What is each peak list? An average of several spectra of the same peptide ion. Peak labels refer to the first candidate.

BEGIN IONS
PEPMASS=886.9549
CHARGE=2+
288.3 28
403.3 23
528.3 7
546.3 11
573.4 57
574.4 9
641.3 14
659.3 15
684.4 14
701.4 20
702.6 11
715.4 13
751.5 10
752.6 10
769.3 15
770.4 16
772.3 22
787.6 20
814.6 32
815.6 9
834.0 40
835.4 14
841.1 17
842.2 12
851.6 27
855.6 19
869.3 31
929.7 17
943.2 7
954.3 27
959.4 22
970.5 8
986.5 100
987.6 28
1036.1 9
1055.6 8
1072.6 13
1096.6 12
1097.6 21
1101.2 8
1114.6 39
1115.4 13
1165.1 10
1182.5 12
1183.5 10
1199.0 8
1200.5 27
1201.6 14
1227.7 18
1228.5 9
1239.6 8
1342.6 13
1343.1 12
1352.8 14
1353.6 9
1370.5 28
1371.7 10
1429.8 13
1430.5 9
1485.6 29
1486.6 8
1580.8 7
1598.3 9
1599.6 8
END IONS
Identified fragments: 288.3 y2 +IR, 403.3 y3 +D, 573.4 y5 +GL, 701.4 y6 +Q, 814.6 y7 +L, 929.7 y8 +D, 986.5 y9 +G, 1114.6 y10 +Q, 1227.7 y11 +L, 1342.6 y12 +D, 1429.8 y13 +S, 715.4 y13^2+, 546.3 b5, 659.3 b6 +L, 787.6 b7 +Q, 959.4 b9 +GD, 1072.6 b10 +L, 1200.5 b11 +Q, 1485.6 b14 +GLD, 684.4 y6-17, 1096.6 y10-18, 1097.6 y10-17, 528.3 b5-18, 641.3 b6-18, 769.3 b7-18, 770.4 b7-17, 1055.6 b10-17, 1182.5 b11-18, 1239.6 b12-18, 1352.8 b13-18, 1580.8 b15-18, 574.4 y5 isotope, 702.6 y6 isotope, 815.6 y7 isotope, 987.6 y9 isotope, 1115.4 y10 isotope, 1183.5 b11-18 isotope, 1201.6 b11 isotope, 1228.5 y11 isotope, 1486.6 b14 isotope
Ranked matches:
1. TELSDLQGDLQGLDIR [almost certain, 99%]
Mods: none; Monoisotopic mass: 1771.8952 Da; From protein: DNA repair protein rad50 (rad50, Q9UTJ8); Residues: 743-758; Protein's organism: Schizosaccharomyces pombe

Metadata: Derived from Schizosaccharomyces pombe. Fragment ions were generated by CID. The fragment scans are low resolution (about ±0.5 m/z).